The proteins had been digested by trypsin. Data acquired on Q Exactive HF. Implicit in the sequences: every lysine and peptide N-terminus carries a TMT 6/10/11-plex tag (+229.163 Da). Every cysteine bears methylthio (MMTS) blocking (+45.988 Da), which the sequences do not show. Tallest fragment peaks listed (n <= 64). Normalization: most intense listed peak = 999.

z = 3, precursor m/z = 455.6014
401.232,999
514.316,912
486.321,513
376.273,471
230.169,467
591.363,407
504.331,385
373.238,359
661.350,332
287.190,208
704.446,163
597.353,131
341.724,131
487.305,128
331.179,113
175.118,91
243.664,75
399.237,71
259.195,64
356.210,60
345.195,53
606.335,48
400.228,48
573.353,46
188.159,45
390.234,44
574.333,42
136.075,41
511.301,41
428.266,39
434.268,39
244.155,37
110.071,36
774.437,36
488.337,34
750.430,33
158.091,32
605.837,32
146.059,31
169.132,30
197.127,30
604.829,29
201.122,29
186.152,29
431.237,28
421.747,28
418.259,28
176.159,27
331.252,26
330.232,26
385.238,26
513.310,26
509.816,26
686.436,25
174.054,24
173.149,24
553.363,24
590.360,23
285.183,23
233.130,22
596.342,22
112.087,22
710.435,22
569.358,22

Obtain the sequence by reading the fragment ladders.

With a charge of 3+, the precursor at m/z 455.6014 amounts to 1363.782 Da as a neutral molecule.

For the y series, read from the C-terminus and start from water plus a proton (19.018):
y1 376.273: +357.255 = K(+229.16)
y2 504.331: +128.058 = Q
y3 591.363: +87.032 = S
y4 704.446: +113.083 = L/I
The whole peptide (MH+) lies 660.34 above the last y ion, matching an unread stretch

In the b series, reading runs from the N-terminus and begins at a proton (1.007):
b1 287.190: +286.183 = G with the terminal +229.16
b2 401.232: +114.042 = N
b3 514.316: +113.084 = L/I
b4 661.350: +147.034 = M(+15.99)
b5 774.437: +113.087 = L/I
Spacing between the final b ion and MH+ minus water: 572.34 = an unread stretch

The assignment is GNIM(ox)LSQK, and calculation gives its mass as 1363.790 Da. Caveat: nothing in these steps tells L from I.

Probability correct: 99%
Assignments: [(376.273, "y1"), (504.331, "y2"), (591.363, "y3"), (704.446, "y4"), (287.190, "b1"), (401.232, "b2"), (514.316, "b3"), (661.350, "b4"), (774.437, "b5"), (487.305, "y2-NH3"), (244.155, "y2-NH3^2+"), (573.353, "y3-H2O"), (574.333, "y3-NH3"), (686.436, "y4-H2O"), (597.353, "b4-CH4SO"), (710.435, "b5-CH4SO"), (259.195, "a1"), (373.238, "a2"), (486.321, "a3"), (434.268, "prec-CH4SO^3+"), (201.122, "internal LS"), (230.169, "cleaved tag")]